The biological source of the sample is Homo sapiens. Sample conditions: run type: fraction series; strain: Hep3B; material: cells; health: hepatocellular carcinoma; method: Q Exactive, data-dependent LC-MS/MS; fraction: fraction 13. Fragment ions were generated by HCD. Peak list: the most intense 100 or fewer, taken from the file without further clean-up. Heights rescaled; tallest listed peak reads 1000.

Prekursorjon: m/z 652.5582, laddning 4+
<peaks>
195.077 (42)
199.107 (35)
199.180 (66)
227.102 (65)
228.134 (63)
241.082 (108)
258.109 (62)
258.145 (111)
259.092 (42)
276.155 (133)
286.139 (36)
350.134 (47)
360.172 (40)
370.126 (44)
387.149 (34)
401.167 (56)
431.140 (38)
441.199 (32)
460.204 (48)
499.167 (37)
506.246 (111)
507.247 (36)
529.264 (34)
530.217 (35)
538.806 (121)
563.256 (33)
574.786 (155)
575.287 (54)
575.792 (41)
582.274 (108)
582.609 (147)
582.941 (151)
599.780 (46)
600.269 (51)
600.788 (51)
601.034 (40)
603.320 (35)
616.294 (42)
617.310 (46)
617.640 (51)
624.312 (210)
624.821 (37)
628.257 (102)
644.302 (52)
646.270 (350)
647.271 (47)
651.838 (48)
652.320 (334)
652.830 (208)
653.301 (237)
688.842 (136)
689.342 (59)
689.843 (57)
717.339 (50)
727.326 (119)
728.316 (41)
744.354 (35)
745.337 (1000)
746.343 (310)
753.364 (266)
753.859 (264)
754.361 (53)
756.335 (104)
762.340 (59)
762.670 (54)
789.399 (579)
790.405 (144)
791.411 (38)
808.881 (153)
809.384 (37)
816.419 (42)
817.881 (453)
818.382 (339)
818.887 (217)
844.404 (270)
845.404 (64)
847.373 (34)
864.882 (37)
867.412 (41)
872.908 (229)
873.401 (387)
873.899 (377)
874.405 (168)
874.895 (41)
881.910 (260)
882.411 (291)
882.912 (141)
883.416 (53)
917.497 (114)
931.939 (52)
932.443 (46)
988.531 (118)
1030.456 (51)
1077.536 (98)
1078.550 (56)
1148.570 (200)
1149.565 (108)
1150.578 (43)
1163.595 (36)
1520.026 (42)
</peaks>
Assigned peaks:
m/z 276.155: y(2)
m/z 506.246: y(4)
m/z 789.399: y(7)
m/z 917.497: y(8)
m/z 988.531: y(9)
m/z 1148.570: y(10)
m/z 574.786: y(10) 2+
m/z 624.312: y(11) 2+
m/z 688.842: y(12) 2+
m/z 753.364: y(13) 2+
m/z 817.881: y(14) 2+
m/z 881.910: y(15) 2+
m/z 460.204: b(4)
m/z 646.270: b(6)
m/z 745.337: b(7)
m/z 844.404: b(8)
m/z 258.145: y(2)-H2O
m/z 744.354: y(13)-H2O 2+
m/z 808.881: y(14)-H2O 2+
m/z 872.908: y(15)-H2O 2+
m/z 873.401: y(15)-NH3 2+
m/z 199.107: b(2)-NH3
m/z 628.257: b(6)-H2O
m/z 727.326: b(7)-H2O
m/z 728.316: b(7)-NH3
m/z 717.339: a(7)
m/z 228.134: VQ internal
m/z 241.082: EE-H2O internal
m/z 258.109: QE internal
m/z 259.092: EE internal
m/z 286.139: GEV internal
m/z 360.172: C[+57.0215]AK internal
m/z 387.149: QEE internal
m/z 401.167: DGEV internal
m/z 431.140: EDGE internal
m/z 507.247: y(4) M+1
m/z 575.287: y(10) 2+ M+1
m/z 575.792: y(10) 2+ M+2
m/z 647.271: b(6) M+1
m/z 689.342: y(12) 2+ M+1
m/z 689.843: y(12) 2+ M+2
m/z 746.343: b(7) M+1
m/z 790.405: y(7) M+1
m/z 791.411: y(7) M+2
m/z 809.384: y(14)-H2O 2+ M+1
m/z 818.382: y(14) 2+ M+1
m/z 818.887: y(14) 2+ M+2
m/z 845.404: b(8) M+1
m/z 873.899: y(15)-NH3 2+ M+1
m/z 874.405: y(15)-NH3 2+ M+2
m/z 882.411: y(15) 2+ M+1
m/z 882.912: y(15) 2+ M+2
m/z 883.416: y(15) 2+ M+3
m/z 1149.565: y(10) M+1
m/z 1150.578: y(10) M+2
ID: SKEDGEVVQEEEVC[+57.0215]AKPSVTEEK via the M+1 peak [90%]
PTMs: carbamidomethylation on C14
Formula: C107H176N28O45S
Source protein: Cell death regulator Aven (AVEN, Q9NQS1)
Location: 313-335
Species: Homo sapiens
Order not fixed by the main ion series: S1-D4, G5-E6, P17-V19, T20-E21, E22-K23